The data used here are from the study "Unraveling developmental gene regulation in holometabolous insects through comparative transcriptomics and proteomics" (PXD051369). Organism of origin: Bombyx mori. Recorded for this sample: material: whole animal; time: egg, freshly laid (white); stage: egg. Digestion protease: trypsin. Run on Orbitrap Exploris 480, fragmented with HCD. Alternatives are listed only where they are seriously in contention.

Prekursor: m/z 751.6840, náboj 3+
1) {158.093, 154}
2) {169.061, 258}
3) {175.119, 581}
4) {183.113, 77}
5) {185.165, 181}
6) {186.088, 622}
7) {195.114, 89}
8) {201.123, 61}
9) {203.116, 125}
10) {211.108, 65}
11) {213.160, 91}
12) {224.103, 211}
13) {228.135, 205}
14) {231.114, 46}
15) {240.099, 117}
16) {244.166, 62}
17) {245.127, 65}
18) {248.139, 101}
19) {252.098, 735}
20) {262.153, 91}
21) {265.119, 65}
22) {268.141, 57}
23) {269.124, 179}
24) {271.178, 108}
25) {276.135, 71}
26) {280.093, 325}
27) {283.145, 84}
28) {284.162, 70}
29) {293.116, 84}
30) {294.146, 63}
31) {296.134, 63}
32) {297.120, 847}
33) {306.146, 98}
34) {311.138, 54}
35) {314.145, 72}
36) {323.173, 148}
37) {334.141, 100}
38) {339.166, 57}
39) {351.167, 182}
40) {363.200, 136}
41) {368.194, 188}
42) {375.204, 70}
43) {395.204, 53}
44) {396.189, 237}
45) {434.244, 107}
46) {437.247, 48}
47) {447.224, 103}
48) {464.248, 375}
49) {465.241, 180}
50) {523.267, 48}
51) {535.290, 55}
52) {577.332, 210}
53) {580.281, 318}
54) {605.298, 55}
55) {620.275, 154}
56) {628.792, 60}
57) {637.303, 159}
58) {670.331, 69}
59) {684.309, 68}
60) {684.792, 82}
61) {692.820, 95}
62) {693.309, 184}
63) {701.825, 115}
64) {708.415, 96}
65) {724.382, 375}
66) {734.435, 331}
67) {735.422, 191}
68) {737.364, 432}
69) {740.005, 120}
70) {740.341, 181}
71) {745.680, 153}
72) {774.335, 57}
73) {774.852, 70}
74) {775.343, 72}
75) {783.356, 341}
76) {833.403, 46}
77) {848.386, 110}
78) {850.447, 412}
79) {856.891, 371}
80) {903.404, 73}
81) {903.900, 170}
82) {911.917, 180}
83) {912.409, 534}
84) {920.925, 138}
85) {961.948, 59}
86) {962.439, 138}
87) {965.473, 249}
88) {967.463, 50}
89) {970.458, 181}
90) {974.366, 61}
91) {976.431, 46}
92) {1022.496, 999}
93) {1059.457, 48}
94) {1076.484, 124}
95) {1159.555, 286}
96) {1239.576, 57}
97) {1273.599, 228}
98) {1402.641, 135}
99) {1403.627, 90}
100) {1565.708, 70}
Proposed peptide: (cam)-QQVQFYENHGDIC(cam)ITTSR 0.50 / other 0.50
Neutral mass: 2252.030 Da
Marked peaks: 175.119 y1 | 262.153 y2 | 363.200 y3 | 464.248 y4 | 577.332 y5 | 737.364 y6 | 850.447 y7 | 965.473 y8 | 1022.496 y9 | 1159.555 y10 | 580.281 y10 2+ | 1273.599 y11 | 637.303 y11 2+ | 1402.641 y12 | 701.825 y12 2+ | 1565.708 y13 | 783.356 y13 2+ | 856.891 y14 2+ | 920.925 y15 2+ | 970.458 y16 2+ | 186.088 b1 | 314.145 b2 | 245.127 y2-NH3 | 447.224 y4-NH3 | 628.792 y11-NH3 2+ | 692.820 y12-H2O 2+ | 848.386 y14-NH3 2+ | 911.917 y15-H2O 2+ | 912.409 y15-NH3 2+ | 961.948 y16-NH3 2+ | 296.134 b2-H2O | 297.120 b2-NH3 | 395.204 b3-H2O | 396.189 b3-NH3 | 523.267 b4-H2O | 670.331 b5-H2O | 833.403 b6-H2O | 962.439 b7-H2O | 1076.484 b8-H2O | 158.093 a1 | 745.680 p-H2O 3+ | 228.135 int. QV | 248.139 int. QF-CO | 265.119 int. YE-CO | 276.135 int. QF | 283.145 int. FY-CO | 293.116 int. YE | 311.138 int. FY | 375.204 int. VQF